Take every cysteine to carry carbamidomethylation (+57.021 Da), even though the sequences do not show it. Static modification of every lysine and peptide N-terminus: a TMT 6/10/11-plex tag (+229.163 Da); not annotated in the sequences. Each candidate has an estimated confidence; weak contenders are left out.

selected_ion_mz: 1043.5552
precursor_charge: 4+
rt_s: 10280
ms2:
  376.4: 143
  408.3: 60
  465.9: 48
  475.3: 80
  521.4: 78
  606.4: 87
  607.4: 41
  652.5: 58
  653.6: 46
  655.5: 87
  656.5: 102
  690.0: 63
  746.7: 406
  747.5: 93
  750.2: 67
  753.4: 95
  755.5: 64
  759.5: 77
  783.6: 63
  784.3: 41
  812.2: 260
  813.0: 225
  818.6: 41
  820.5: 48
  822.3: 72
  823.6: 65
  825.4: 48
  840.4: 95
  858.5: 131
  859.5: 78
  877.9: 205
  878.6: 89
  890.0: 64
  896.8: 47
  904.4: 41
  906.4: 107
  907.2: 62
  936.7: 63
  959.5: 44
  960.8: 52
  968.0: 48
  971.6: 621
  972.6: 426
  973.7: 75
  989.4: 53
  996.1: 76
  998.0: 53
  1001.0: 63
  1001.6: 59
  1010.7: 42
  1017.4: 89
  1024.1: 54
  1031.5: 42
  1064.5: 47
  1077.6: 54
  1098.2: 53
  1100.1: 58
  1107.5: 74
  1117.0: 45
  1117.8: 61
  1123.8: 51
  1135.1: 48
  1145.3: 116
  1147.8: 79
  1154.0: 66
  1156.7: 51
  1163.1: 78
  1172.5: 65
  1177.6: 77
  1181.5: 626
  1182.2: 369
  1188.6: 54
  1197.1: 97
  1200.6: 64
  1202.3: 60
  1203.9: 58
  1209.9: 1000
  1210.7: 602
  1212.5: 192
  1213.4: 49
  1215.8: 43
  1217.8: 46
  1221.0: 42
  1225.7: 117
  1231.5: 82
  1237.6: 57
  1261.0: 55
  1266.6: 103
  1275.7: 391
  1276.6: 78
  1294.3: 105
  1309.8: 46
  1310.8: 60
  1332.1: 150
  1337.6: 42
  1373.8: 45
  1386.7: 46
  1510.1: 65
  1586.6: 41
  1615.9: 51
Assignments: 1209.9 [y21++], 1181.5 [y20++], 971.6 [b8], 972.6 [b8 isotope], 812.2 [b14++], 1212.5 [b23++], 1332.1 [y23++], 376.4 [y1], 858.5 [b7], 840.4 [b7-H2O], 753.4 [y4], 1017.4 [y17++], 606.4 [y3], 655.5 [b11++], 859.5 [b7 isotope], 759.5 [b6], 1001.6 [y6], 1309.8 [b11], 1217.8 [y8], 607.4 [y3 isotope]
Putative peptide: NVTASGVIPQISLIMGPCAGGAVYSPALTDFTFMVK
Confidence in the match: 0.90
PTMs: only the fixed ones | Monoisotopic mass: 4170.1973 Da | Backbone bonds with an ion: 15 of 35 | Measured neutral mass: 4170.192 Da

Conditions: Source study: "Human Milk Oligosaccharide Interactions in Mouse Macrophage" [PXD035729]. Sampled organism(s): Mus musculus. The sample: strain: RAW 264.7; material: macrophage cells; extract: streptavidin enrichment of probe-crosslinked proteins. Digestion protease: trypsin. Ions fragmented via CID. Fragments were measured at unit resolution, so match them within 0.5 m/z.